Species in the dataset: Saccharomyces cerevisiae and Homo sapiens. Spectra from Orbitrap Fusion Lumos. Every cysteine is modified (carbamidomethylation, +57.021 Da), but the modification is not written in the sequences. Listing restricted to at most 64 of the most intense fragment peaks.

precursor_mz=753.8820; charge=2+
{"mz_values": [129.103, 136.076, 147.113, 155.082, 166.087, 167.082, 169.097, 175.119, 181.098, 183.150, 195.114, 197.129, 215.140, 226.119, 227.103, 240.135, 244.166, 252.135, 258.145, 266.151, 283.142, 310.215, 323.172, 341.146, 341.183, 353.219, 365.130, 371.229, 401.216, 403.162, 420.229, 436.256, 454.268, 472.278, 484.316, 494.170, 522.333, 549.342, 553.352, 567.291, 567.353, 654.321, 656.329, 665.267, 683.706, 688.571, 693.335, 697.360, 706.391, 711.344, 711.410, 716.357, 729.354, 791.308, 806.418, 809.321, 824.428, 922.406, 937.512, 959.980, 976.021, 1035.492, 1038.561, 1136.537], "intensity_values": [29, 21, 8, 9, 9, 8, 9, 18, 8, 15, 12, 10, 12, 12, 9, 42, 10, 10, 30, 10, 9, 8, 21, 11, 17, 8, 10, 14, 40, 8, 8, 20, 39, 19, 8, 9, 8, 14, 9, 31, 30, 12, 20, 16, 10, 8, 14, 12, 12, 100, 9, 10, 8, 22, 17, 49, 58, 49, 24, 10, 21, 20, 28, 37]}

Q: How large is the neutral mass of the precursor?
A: The calculation (m/z − 1.00728) × 2 returns 1505.749 Da.

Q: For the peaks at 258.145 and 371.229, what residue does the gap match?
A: With a residue mass of 113.084, leucine or isoleucine (L/I) matches the gap of 113.084.

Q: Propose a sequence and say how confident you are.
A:
- GSLLTILGSPS[Phospho]PER | almost certain, 98%

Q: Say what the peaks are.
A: y7-H3PO4 = 711.344, y8-H3PO4 = 824.428, y8 = 922.406, y7 = 809.321, b3-H2O = 240.135, y3 = 401.216, b5-H2O = 454.268, y10 = 1136.537, y5-H3PO4 = 567.291, b6-H2O = 567.353, b3 = 258.145, y10-H3PO4 = 1038.561, y9-H3PO4 = 937.512, y7-H2O = 791.308, y9 = 1035.492, b5 = 472.278, y1 = 175.119, y5 = 665.267, b4 = 371.229, y6-H3PO4 = 654.321, internal LT = 215.140, internal LT-H2O = 197.129, internal PE = 227.103, b4-H2O = 353.219

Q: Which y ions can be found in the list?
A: y1, y3, y5, y7, y8, y9 and y10.

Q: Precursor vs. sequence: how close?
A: That is an error of +0.2 ppm, since the calculated m/z is 753.8818.

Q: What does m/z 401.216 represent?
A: m/z 401.216 is assigned as y3, that is, the last 3 residues (PER), charge 1+.

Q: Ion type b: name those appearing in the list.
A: b3, b4 and b5.